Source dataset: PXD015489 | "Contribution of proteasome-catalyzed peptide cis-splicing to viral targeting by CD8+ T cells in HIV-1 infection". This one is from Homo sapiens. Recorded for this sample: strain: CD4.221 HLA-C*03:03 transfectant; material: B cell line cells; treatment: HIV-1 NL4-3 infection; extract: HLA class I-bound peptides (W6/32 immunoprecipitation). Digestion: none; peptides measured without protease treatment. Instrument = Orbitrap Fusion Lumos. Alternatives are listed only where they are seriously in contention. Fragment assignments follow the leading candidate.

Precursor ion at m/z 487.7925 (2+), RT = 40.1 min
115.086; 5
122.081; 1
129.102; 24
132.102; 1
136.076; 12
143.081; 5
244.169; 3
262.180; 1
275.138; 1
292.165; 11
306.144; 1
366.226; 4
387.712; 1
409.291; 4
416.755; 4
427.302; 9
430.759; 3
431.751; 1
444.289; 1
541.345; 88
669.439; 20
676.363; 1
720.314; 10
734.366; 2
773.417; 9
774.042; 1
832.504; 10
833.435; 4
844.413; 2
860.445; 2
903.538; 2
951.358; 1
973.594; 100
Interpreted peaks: {"115.086": "a2", "132.102": "y1", "136.076": "immonium Y", "143.081": "b2", "292.165": "int(YK)", "306.144": "b3", "416.755": "y7++", "444.289": "y4", "541.345": "y5", "669.439": "y6", "832.504": "y7", "903.538": "y8"}
Leading candidate: AAYKPGRVL [near certain]
Mods: none
Formula: C45H75N13O11
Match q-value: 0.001
Protein match: Scm-like with four MBT domains protein 2 (SFMBT2, Q5VUG0)
Residues: 574-582
Protein's organism: Homo sapiens
Neutral mass: 973.570 Da
Residues whose order the peaks leave open: G6-V8